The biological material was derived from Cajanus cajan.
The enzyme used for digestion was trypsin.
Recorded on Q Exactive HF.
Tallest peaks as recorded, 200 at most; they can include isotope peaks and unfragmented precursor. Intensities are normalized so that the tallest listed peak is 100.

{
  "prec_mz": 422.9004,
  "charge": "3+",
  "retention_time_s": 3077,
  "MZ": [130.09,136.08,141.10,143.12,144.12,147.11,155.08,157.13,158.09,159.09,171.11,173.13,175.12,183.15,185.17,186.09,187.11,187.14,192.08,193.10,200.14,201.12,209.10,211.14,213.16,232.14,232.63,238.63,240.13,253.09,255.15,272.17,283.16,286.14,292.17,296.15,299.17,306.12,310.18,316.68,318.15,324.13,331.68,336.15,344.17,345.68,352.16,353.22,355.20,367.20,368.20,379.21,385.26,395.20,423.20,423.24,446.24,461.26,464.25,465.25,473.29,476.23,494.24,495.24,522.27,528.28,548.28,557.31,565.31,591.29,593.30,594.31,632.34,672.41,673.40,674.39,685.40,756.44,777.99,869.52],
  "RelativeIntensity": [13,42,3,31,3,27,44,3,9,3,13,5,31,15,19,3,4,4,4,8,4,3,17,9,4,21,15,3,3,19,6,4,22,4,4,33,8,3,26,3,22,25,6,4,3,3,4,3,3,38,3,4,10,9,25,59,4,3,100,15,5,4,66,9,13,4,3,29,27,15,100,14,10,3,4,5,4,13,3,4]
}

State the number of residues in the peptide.
12 residues in total.

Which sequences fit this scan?
AVAHDVPIPGYK (99%)

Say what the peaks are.
  147.11 y1
  310.18 y2
  367.20 y3
  464.25 y4
  232.63 y4²⁺
  674.39 y6
  171.11 b2
  379.21 b4
  494.24 b5
  593.30 b6
  345.68 b7²⁺
  130.09 y1-NH3
  292.17 y2-H2O
  446.24 y4-H2O
  756.44 y7-NH3
  476.23 b5-H2O
  143.12 a2
  565.31 a6
  155.08 int(PG)
  183.15 int(PI-CO)
  209.10 int(AH)
  211.14 int(PI)
  253.09 int(HD)
  318.15 int(PGY)
  324.13 int(AHD)
  352.16 int(HDV)
  423.20 int(VAHD)
  136.08 immonium Y
  144.12 a2 iso1
  368.20 y3 iso1
  465.25 y4 iso1
  495.24 b5 iso1
  594.31 b6 iso1

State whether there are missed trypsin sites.
Zero.

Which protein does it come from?
Alpha-1,4 glucan phosphorylase (KK1_022782, A0A151T017), residues 280 to 291.

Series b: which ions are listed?
b2, b4, b5, b6 and b7.